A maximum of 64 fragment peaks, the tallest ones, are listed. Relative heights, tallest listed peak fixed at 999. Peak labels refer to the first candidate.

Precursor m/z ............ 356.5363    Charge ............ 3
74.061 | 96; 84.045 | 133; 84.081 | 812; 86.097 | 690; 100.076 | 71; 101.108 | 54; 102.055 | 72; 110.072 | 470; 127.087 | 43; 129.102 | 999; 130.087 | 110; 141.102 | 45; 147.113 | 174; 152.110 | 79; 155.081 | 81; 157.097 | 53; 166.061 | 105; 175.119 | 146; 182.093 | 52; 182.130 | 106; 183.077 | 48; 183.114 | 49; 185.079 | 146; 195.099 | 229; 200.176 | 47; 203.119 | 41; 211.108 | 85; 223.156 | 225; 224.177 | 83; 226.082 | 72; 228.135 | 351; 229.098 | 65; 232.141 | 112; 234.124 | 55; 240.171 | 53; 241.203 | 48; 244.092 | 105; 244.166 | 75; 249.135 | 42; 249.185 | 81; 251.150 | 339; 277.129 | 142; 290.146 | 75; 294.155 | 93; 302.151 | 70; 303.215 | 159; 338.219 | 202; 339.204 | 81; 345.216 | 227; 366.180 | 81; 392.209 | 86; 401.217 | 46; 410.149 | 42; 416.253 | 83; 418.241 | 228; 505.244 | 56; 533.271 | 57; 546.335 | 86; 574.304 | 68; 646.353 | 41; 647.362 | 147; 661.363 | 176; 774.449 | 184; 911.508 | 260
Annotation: 147.113 is y1 +K; 74.061 is y1²⁺; 303.215 is y2 +R; 152.110 is y2²⁺; 418.241 is y3 +D; 546.335 is y4 +K; 661.363 is y5 +D; 774.449 is y6 +L; 911.508 is y7 +H; 157.097 is b1 +[Carbamyl]-L; 294.155 is b2 +H; 130.087 is y1-NH3; 401.217 is y3-NH3; 129.102 is a1; 223.156 is int(HL-CO); 251.150 is int(HL); 366.180 is int(HLD); 84.081 is Imm-K-NH3; 86.097 is Imm-L/I; 101.108 is Imm-K; 110.072 is Imm-H
Sequence: [Carbamyl]-LHLDKDRK [90%]
Formula: C45H78N16O14
Calculated monoisotopic mass: 1066.5883 Da
Precursor error: -1.2 ppm
Bonds covered: 7 of 7
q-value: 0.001
Precursor neutral mass: 1066.587 Da

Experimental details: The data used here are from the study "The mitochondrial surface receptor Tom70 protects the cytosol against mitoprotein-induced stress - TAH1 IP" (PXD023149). The sample under study is from Saccharomyces cerevisiae. Sample details: material: cell lysate; extract: GFP-Trap immunoprecipitate. Proteolysis: trypsin. Data were collected on Q Exactive HF. These are deconvoluted peaks, so an ion of higher charge, the precursor included, can appear at its 1+ m/z.